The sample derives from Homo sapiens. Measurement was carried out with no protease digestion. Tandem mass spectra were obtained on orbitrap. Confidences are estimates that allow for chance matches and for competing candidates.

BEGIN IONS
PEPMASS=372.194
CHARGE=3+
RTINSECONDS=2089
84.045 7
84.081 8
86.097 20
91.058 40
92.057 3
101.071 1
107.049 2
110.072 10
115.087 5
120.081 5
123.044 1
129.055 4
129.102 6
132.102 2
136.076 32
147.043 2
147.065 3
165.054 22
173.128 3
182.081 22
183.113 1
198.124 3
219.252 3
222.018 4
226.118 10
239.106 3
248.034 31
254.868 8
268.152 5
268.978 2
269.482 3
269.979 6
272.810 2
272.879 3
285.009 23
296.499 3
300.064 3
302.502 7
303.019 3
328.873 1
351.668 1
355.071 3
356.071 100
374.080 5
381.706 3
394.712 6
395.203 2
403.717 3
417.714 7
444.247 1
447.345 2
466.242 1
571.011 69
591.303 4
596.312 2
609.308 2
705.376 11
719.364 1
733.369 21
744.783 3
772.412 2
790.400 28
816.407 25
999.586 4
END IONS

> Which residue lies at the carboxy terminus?
It is tyrosine (Y).

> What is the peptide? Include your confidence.
PQVDRHTVY [0.98]

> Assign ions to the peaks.
imm Y at 136.076, b7-H2O at 816.407, y1 at 182.081, b6 at 733.369, a6 at 705.376, b2 at 226.118, imm H at 110.072, b7++ at 417.714, imm Q-NH3 at 84.045, a2 at 198.124, b5 at 596.312, imm Q at 101.071